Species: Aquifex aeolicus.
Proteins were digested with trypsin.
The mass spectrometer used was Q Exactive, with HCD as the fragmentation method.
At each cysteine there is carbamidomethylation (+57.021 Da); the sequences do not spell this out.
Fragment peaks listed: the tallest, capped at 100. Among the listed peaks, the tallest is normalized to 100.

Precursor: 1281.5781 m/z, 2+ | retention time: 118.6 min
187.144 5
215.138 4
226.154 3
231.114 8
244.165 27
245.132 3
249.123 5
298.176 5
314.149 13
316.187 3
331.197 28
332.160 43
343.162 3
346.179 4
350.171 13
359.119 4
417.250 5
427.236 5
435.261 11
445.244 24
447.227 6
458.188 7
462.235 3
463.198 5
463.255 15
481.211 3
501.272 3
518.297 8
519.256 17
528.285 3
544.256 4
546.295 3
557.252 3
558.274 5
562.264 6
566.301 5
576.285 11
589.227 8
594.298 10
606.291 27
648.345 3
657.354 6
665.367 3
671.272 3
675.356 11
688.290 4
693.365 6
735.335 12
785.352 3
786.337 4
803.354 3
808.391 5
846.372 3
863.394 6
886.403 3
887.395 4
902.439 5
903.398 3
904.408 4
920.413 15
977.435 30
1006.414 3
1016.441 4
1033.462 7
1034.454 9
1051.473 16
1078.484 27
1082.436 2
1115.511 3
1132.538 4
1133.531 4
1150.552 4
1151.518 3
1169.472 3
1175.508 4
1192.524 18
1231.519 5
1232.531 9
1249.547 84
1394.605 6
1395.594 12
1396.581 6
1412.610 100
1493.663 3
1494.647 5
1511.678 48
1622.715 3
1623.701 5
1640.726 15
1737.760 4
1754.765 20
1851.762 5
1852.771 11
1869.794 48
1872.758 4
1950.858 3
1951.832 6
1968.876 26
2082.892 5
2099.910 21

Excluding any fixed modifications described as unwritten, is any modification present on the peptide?
Negative.

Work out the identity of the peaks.
  244.165 y2
  331.197 y3
  462.235 y4
  519.256 y5
  606.291 y6
  735.335 y7
  863.394 y8
  920.413 y9
  977.435 y10
  1078.484 y11
  1192.524 y12
  1249.547 y13
  1412.610 y14
  1511.678 y15
  1640.726 y16
  1754.765 y17
  1869.794 y18
  1968.876 y19
  2099.910 y20
  249.123 b2
  350.171 b3
  463.255 b4
  594.298 b5
  693.365 b6
  808.391 b7
  1051.473 b9
  1150.552 b10
  226.154 y2-18
  846.372 y8-17
  1175.508 y12-17
  1232.531 y13-17
  1394.605 y14-18
  1395.594 y14-17
  1493.663 y15-18
  1494.647 y15-17
  1622.715 y16-18
  1623.701 y16-17
  1852.771 y18-17
  1950.858 y19-18
  1951.832 y19-17
  231.114 b2-18
  332.160 b3-18
  445.244 b4-18
  576.285 b5-18
  675.356 b6-18
  1033.462 b9-18
  1034.454 b9-17
  1132.538 b10-18
  2082.892 b20-18
  435.261 a4
  566.301 a5
  665.367 a6
  187.144 int(TI-28)
  215.138 int(TI)
  245.132 int(IM)
  298.176 int(TTI-18)
  316.187 int(TTI)
  343.162 int(NEV)
  346.179 int(TIM)
  359.119 int(DNE)
  447.227 int(TTIM)
  458.188 int(VDNE)

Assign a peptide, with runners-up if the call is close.
FTTIMVDNEVYGNTGGQESGMSPK
Confidence: 0.99

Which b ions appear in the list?
b2, b3, b4, b5, b6, b7, b9 and b10.